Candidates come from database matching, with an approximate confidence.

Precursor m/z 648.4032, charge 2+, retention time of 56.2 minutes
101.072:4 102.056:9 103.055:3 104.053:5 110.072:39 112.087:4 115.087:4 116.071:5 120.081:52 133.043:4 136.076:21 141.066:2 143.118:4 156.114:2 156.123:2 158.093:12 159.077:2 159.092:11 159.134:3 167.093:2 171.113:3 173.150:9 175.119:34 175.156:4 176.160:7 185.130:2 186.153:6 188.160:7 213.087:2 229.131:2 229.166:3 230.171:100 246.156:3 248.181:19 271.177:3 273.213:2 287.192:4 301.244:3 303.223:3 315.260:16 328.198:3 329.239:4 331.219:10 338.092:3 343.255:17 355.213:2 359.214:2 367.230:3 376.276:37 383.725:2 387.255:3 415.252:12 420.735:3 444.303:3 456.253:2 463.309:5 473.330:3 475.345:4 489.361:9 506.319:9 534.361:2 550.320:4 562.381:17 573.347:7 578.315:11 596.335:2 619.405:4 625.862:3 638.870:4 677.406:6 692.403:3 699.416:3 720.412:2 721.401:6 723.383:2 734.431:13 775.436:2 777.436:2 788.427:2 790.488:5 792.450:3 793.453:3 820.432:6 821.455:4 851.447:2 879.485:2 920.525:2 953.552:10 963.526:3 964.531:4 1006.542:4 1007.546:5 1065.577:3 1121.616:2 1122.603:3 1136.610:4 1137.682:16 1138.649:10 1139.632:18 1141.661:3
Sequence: [TMT6plex]-IYLDSVK[TMT6plex] [0.99]
PTMs: a TMT 6/10/11-plex tag on the N-terminus and a TMT 6/10/11-plex tag on K7
Elemental formula: C55[13C]8H104N10[15N]2O16
Monoisotopic mass: 1294.7902 Da
Mass error: +1.2 ppm
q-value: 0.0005
Protein's organism: Oreochromis niloticus
Residues whose order the peaks leave open: none
Fragment matches: 136.076 = immonium Y; 230.171 = tag ion; 315.260 = a1+; 343.255 = b1+; 376.276 = y1+; 475.345 = y2+; 506.319 = b2+; 562.381 = y3+; 619.405 = b3+; 677.406 = y4+; 734.431 = b4+; 790.488 = y5+; 821.455 = b5+; 920.525 = b6+; 953.552 = y6+

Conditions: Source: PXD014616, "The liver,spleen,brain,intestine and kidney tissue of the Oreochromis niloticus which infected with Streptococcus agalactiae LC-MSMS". The sample under study is from Oreochromis niloticus niloticus. Recorded for this sample: fraction: 5. The protease used was trypsin. How were the spectra acquired? On Q Exactive, using HCD.